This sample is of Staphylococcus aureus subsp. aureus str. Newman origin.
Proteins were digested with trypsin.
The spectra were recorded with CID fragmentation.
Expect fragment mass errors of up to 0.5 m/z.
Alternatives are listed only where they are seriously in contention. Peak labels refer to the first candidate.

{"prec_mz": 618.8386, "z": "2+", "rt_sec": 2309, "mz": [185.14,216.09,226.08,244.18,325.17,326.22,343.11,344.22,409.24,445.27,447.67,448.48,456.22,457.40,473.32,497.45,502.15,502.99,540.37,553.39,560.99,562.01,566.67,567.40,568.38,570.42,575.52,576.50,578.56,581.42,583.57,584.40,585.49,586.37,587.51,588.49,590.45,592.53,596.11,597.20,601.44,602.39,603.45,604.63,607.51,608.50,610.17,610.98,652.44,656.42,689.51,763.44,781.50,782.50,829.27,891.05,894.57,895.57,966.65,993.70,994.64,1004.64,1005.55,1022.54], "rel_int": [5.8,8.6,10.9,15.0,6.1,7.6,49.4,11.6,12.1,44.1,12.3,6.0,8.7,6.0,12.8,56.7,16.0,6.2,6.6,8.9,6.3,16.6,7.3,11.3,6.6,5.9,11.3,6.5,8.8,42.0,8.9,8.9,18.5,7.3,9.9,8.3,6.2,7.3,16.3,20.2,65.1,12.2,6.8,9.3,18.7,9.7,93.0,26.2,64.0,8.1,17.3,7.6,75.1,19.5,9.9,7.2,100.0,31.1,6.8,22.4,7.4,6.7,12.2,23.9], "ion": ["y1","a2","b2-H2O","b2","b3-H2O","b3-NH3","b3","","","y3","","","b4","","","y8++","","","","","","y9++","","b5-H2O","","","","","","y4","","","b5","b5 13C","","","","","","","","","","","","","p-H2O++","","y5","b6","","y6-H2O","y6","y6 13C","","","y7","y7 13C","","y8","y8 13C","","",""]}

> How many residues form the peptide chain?
A total of 10 residues.

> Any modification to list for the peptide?
Yes. Mods: a heavy SILAC label on K7 and a heavy SILAC label on R10.

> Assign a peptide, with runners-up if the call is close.
* NEVIEAK(+8)PYR(+10) (firm, 99%)

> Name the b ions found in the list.
b2, b3, b4, b5 and b6.

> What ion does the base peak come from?
m/z 894.57 corresponds to y7, i.e. the last 7 residues (IEAKPYR), charge 1+.